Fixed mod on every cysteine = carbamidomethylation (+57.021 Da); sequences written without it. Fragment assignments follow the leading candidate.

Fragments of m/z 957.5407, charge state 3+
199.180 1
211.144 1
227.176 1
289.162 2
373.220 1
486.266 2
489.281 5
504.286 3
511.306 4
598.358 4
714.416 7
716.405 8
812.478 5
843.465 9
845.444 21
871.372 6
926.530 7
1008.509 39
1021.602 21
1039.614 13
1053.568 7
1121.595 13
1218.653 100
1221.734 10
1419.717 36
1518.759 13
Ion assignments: 199.180 a2; 211.144 int PL; 227.176 b2; 289.162 y2; 489.281 y4; 598.358 b6; 716.405 y6; 812.478 b8; 845.444 y7; 926.530 b10; 1008.509 y8; 1021.602 b11-H2O; 1039.614 b11; 1121.595 y9; 1218.653 y10; 1221.734 b13-H2O; 1419.717 y12
First choice: LIGISNLTGGLLSLVSNPLYENITVNR
Reliability: 99%
Chemical formula: C128H216N34O40 | Calculated mass: 2869.5913 Da | Intensity explained: 85% | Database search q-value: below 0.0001 | Protein: Putative transporter (BN1205_090480, B6KFG9) | Location: 455-481 | Taxon: Toxoplasma gondii

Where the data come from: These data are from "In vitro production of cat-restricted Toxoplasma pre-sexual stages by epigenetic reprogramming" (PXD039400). Organisms in this study: Homo sapiens and Toxoplasma gondii RH. enzyme=trypsin. The measurements were made on Q Exactive HF.